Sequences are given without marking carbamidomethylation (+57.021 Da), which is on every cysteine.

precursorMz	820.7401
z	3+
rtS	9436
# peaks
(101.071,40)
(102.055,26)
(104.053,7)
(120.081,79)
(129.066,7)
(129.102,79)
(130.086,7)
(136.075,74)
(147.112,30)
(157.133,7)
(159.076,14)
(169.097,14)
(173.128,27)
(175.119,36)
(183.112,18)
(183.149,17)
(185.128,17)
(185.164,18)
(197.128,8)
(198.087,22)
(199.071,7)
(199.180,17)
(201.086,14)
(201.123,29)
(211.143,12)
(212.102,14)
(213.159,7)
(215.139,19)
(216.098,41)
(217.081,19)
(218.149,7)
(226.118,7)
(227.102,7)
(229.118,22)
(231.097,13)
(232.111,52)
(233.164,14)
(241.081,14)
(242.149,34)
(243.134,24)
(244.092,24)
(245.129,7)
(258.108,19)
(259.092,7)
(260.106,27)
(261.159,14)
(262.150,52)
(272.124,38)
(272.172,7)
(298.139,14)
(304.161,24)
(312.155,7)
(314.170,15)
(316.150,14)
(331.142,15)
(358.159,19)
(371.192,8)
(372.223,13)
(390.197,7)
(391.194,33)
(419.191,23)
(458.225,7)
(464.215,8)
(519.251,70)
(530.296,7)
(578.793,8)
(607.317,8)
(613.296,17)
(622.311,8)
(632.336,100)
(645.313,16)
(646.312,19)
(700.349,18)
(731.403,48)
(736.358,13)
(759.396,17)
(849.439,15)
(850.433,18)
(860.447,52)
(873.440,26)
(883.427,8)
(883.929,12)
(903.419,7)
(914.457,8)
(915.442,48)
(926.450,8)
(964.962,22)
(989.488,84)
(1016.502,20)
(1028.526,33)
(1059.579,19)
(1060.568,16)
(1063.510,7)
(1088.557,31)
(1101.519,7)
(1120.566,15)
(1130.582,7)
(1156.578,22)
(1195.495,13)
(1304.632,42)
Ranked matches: {"KLEN(deam)DVSQLQSEVEEVIQESR": "95%"}
PTMs: deamidation on N4
Calculated mass: 2459.2027 Da
Precursor error: -1.7 ppm
Protein: Myosin-8 (MYH8, P13535)
Position in protein: 1732-1752
Taxon: Homo sapiens
Neutral mass: 2459.198 Da
Matched peaks:
  175.119 y1
  262.150 y2
  391.194 y3
  519.251 y4
  632.336 y5
  731.403 y6
  860.447 y7
  989.488 y8
  1088.557 y9
  1304.632 y11
  700.349 b6
  915.442 b8
  458.225 b8(2+)
  1028.526 b9
  1156.578 b10
  578.793 b10(2+)
  622.311 b11(2+)
  298.139 int. SEV-18
  316.150 int. SEV
  358.159 int. LEN(deam)
  371.192 int. IQE
  101.071 immonium Q
  102.055 immonium E

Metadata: Taxonomy: Homo sapiens. Experimental condition: method: strong cation exchange fractionation; extract: strong cation exchange peptide fraction; fraction: SCX fraction 4. Proteins were cut into peptides with trypsin. MS2 fragmentation method: HCD.